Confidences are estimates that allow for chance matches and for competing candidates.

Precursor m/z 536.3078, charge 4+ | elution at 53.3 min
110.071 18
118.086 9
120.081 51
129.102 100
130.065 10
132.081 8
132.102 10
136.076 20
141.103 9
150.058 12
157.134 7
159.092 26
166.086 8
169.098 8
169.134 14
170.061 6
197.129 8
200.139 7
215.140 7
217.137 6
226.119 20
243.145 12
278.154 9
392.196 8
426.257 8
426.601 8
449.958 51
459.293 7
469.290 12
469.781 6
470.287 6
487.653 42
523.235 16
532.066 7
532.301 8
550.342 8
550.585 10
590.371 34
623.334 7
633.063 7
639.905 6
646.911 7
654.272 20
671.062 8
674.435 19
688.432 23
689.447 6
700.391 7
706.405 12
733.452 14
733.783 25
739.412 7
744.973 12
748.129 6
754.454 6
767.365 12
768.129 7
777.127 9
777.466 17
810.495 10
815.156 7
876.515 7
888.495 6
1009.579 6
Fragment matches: y1 +M at 150.058, y2 +K at 278.154, y3 +N at 392.196, y4 +M at 523.235, y5 +M at 654.272, y6 +L at 767.365, b4 at 469.290, b8++ at 469.781, b10++ +IK at 590.371, b12++ +PV at 688.432, b12+++ at 459.293, b13++ +L at 744.973, b14++ +M at 810.495
Proposed peptide: LRQAIAERIKPVLMMNKM 0.99
Modifications: none
Molecular formula: C93H168N28O23S3
Mass error: +1.0 ppm
Cleavages seen: 9 of 17
Protein match: Elongation factor 2 (EEF2, P13639)
Organism: Homo sapiens
Measured neutral mass: 2141.202 Da
Order not fixed by the main ion series: L1-A4, I5-R8, I9-K10, P11-V12

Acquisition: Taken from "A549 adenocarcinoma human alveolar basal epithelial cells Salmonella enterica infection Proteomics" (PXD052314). Species listed for the study: Escherichia coli and Homo sapiens. Conditions of this sample: strain: A549; material: cells. These peptides were analyzed without prior protease digestion. The instrument was Orbitrap Exploris 480, and the fragmentation method was HCD.